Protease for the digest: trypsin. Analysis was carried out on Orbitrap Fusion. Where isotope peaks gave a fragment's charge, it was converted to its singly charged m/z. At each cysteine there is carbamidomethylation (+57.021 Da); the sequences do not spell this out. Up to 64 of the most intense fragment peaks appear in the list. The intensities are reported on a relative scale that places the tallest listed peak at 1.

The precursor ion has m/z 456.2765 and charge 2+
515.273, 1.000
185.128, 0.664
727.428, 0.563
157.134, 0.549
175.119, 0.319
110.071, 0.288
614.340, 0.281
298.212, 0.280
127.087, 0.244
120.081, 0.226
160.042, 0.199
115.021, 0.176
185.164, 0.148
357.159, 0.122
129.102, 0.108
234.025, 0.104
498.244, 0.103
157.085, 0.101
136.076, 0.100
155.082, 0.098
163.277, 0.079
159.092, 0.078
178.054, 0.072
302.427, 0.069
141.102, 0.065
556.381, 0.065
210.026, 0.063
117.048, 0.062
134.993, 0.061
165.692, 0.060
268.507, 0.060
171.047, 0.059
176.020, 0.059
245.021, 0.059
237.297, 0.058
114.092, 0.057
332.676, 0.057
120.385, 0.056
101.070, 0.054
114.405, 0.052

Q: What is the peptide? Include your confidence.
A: ALIVPGWR
Chance of being right: 95%

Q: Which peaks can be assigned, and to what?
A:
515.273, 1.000 [y4]
185.128, 0.664 [b2]
727.428, 0.563 [y6]
157.134, 0.549 [a2]
175.119, 0.319 [y1]
110.071, 0.288 [n/a]
614.340, 0.281 [y5]
298.212, 0.280 [b3]
127.087, 0.244 [internal PG-CO]
120.081, 0.226 [n/a]
160.042, 0.199 [n/a]
115.021, 0.176 [n/a]
185.164, 0.148 [n/a]
357.159, 0.122 [n/a]
129.102, 0.108 [n/a]
234.025, 0.104 [n/a]
498.244, 0.103 [y4-NH3]
157.085, 0.101 [n/a]
136.076, 0.100 [n/a]
155.082, 0.098 [internal PG]
163.277, 0.079 [n/a]
159.092, 0.078 [imm. W]
178.054, 0.072 [n/a]
302.427, 0.069 [n/a]
141.102, 0.065 [n/a]
556.381, 0.065 [n/a]
210.026, 0.063 [n/a]
117.048, 0.062 [n/a]
134.993, 0.061 [n/a]
165.692, 0.060 [n/a]
268.507, 0.060 [n/a]
171.047, 0.059 [n/a]
176.020, 0.059 [n/a]
245.021, 0.059 [n/a]
237.297, 0.058 [n/a]
114.092, 0.057 [n/a]
332.676, 0.057 [n/a]
120.385, 0.056 [n/a]
101.070, 0.054 [n/a]
114.405, 0.052 [n/a]